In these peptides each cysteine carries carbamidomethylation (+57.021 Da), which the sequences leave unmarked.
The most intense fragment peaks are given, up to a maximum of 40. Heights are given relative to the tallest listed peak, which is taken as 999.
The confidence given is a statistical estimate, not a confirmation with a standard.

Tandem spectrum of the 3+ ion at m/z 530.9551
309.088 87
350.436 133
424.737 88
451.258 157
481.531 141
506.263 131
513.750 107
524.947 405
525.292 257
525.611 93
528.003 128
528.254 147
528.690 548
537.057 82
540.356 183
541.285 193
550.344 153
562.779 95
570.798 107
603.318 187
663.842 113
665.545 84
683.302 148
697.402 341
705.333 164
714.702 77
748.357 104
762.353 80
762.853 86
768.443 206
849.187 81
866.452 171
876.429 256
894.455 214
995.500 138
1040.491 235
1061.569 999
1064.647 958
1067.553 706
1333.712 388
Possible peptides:
1. EKHDKNAAFVIYR - good
Molecular formula: C72H111N21O20; Monoisotopic mass: 1589.8314 Da; Mass error: +7.6 ppm; Intensity explained: 27%; Bonds covered: 5 of 12
Peak identities: 524.947 precursor-18^3+ | 1333.712 y11 | 697.402 y5 | 876.429 b8-18 | 894.455 b8 | 768.443 y6 | 866.452 a8 | 451.258 y3 | 550.344 y4 | 570.798 b10^2+

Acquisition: The sample was obtained from Pythium sp. PV So7. The protease here was trypsin. MS/MS acquired on Bruker Daltonics micrOTOF series.